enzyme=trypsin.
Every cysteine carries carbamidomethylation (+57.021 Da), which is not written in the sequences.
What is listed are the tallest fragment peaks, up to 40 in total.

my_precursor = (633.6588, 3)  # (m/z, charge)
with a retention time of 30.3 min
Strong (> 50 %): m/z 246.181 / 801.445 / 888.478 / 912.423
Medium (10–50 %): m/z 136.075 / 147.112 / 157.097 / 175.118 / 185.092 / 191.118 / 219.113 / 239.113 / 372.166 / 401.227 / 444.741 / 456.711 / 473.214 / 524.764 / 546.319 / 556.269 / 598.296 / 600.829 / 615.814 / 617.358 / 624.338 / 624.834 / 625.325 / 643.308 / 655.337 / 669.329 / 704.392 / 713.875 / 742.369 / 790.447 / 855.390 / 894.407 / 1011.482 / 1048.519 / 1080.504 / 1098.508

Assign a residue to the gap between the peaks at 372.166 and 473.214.
The gap amounts to 101.048; the matching residue is threonine (T) at residue mass 101.048.

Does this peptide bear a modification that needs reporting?
No, none.

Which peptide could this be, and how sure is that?
YAHTPVADGVSPSAGKDVK
Probability: 0.99
Other possibilities: none found

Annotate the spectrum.
  136.075 imm. Y
  147.112 y1
  157.097 GV internal
  185.092 SP internal
  239.113 HT internal
  246.181 y2
  372.166 b3
  401.227 y8(2+)
  444.741 y9(2+)
  456.711 b9(2+)
  473.214 b4
  546.319 y5
  556.269 PSAGKD internal
  598.296 b12(2+)
  615.814 y13(2+)
  617.358 y6
  669.329 b6
  704.392 y7
  713.875 y15(2+)
  801.445 y8
  855.390 b8
  888.478 y9
  894.407 b9-18
  912.423 b9
  1011.482 b10
  1080.504 b11-18
  1098.508 b11

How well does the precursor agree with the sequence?
Against the calculated m/z of 633.6584, the error is +0.6 ppm.